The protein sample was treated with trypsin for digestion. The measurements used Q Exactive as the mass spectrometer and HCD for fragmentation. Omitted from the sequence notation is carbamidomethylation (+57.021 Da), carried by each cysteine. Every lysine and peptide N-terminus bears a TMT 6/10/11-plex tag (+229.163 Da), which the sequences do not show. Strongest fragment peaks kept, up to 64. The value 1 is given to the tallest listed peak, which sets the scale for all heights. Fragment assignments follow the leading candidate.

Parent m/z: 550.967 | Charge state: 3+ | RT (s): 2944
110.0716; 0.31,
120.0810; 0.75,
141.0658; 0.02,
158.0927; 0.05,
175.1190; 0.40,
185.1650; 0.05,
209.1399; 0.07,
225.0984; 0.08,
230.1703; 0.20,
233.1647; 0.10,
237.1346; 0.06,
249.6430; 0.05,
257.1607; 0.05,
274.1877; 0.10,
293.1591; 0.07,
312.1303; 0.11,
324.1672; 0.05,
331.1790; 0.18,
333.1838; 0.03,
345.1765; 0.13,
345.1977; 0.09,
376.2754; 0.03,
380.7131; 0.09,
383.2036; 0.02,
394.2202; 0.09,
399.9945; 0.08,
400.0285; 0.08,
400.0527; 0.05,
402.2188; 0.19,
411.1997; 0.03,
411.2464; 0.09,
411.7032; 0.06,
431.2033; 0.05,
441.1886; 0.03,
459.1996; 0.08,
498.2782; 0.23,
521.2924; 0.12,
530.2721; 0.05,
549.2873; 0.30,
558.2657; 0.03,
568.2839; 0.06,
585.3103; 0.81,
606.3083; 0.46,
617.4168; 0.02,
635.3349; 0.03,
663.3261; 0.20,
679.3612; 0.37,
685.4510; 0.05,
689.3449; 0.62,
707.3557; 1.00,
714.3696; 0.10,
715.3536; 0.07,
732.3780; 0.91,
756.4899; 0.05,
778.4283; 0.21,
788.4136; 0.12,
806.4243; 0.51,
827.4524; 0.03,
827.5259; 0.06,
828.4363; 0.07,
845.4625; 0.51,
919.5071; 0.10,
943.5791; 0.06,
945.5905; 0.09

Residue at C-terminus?
R (arginine).

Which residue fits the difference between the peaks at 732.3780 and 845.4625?
Here the gap is 113.0845, a match for leucine or isoleucine (L/I) with its residue mass of 113.0841.

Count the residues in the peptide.
13 residues.

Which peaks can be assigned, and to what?
175.1190 → y1
274.1877 → y2
411.2464 → y3
498.2782 → y4
249.6430 → y4++
585.3103 → y5
293.1591 → y5++
732.3780 → y6
845.4625 → y7
345.1977 → b1
402.2188 → b2
549.2873 → b3
606.3083 → b4
707.3557 → b5
806.4243 → b6
919.5071 → b7
158.0927 → y1-NH3
257.1607 → y2-NH3
394.2202 → y3-NH3
568.2839 → y5-NH3
714.3696 → y6-H2O
715.3536 → y6-NH3
827.4524 → y7-H2O
828.4363 → y7-NH3
788.4136 → b6-H2O
521.2924 → a3
679.3612 → a5
778.4283 → a6
209.1399 → int(HV-CO)
225.0984 → int(SH)
237.1346 → int(HV)
312.1303 → int(SSH)
324.1672 → int(SHV)
411.1997 → int(SSHV)
459.1996 → int(FSSH)
110.0716 → H immonium
120.0810 → F immonium
230.1703 → whole tag

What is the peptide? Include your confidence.
DGFGTVLFSSHVR
Reliability: very strong

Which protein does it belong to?
Myosin IG (Myo1g, A0A0G2K6E3), residues 864 to 876.

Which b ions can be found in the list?
b1, b2, b3, b4, b5, b6 and b7.

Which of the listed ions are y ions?
y1, y2, y3, y4, y5, y6 and y7.